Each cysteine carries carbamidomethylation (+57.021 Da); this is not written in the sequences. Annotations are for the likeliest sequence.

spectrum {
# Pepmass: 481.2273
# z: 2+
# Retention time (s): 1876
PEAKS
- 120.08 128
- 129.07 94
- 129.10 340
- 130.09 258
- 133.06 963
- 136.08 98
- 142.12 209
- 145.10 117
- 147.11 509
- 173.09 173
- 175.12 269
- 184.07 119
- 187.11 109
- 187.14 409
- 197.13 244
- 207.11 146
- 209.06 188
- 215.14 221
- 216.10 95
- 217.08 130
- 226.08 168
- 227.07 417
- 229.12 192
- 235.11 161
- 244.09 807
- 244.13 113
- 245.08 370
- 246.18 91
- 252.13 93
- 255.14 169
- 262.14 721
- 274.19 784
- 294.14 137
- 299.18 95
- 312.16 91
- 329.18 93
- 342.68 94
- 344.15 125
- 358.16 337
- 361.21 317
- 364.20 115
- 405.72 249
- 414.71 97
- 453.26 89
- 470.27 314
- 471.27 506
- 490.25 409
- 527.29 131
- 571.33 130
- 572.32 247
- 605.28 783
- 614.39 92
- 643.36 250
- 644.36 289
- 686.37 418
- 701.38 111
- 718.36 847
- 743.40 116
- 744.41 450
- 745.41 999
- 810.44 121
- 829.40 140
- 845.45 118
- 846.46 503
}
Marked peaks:
y1 +K: 147.11
y2 +D: 262.14
y3 +V: 361.21
y4 +E: 490.25
y5 +D: 605.28
y6 +I: 718.36
b2 +DQ: 244.09
y1-H2O: 129.10
y1-NH3: 130.09
y2-H2O: 244.13
y7-NH3: 829.40
y7-H2O++: 414.71
b2-H2O: 226.08
b2-NH3: 227.07
a2: 216.10
a3: 329.18
int(DEV): 344.15
int(IDE): 358.16
Best match: DQIDEVDK
Reliability: 99%
Precursor neutral mass: 960.440 Da; Order not fixed by the main ion series: D1-Q2

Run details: Enzymatic digestion was performed using trypsin. Fragment spectra were generated by HCD and measured on Q Exactive.